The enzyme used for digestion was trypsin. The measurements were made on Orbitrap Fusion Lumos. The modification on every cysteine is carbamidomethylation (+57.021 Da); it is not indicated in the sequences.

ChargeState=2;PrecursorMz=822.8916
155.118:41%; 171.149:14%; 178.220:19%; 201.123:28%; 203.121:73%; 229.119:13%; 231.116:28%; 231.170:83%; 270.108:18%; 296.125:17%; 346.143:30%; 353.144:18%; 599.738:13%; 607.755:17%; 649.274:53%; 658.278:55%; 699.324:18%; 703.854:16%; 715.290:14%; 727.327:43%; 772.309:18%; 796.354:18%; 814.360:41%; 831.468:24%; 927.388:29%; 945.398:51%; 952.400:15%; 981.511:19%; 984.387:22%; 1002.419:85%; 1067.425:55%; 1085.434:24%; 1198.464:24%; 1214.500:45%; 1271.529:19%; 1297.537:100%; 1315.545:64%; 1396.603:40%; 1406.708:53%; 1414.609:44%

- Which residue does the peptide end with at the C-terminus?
  Leucine or isoleucine (L/I)

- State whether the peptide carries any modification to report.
  Modifications to report: none.

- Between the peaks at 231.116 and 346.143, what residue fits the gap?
  Spacing 115.027 -> aspartate (D), residue mass 115.027.

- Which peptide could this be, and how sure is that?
  - VMDMLHSMGPDTVVI [confident]

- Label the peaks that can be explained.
  201.123,internal TV
203.121,a2
231.116,b2
231.170,y2
270.108,internal GPD
346.143,b3
607.755,b11^2
649.274,b12-H2O^2
658.278,b12^2
727.327,b6
796.354,b7-H2O
814.360,b7
927.388,b8-H2O
945.398,b8
1002.419,b9
1214.500,b11
1297.537,b12-H2O
1315.545,b12
1396.603,b13-H2O
1414.609,b13

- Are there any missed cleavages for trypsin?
  Count: 0.

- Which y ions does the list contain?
  y2.